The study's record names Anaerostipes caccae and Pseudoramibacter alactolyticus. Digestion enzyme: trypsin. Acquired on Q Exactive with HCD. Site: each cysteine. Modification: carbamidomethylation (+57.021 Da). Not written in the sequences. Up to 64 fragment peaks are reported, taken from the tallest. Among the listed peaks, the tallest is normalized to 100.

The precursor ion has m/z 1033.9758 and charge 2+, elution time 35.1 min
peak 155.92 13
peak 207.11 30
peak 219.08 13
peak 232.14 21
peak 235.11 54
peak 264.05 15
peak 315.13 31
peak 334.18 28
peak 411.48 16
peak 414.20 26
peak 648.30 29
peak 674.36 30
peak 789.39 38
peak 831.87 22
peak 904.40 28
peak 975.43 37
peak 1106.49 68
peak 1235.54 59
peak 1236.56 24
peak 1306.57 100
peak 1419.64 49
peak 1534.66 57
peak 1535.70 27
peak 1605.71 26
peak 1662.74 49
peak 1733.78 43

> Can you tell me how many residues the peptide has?
The peptide is 20 residues long.

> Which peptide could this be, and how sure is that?
SFVAGADIAEMADDNKAEGR
Confidence: confident

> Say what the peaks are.
207.11 (a2), 232.14 (y2), 235.11 (b2), 315.13 (AGAD internal), 334.18 (b3), 648.30 (b7), 674.36 (y6), 789.39 (y7), 831.87 (y16²⁺), 904.40 (y8), 975.43 (y9), 1106.49 (y10), 1235.54 (y11), 1306.57 (y12), 1419.64 (y13), 1534.66 (y14), 1605.71 (y15), 1662.74 (y16), 1733.78 (y17)

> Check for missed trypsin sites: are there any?
1: after K16.

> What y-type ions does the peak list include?
y2, y6, y7, y8, y9, y10, y11, y12, y13, y14, y15, y16 and y17.

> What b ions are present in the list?
b2, b3 and b7.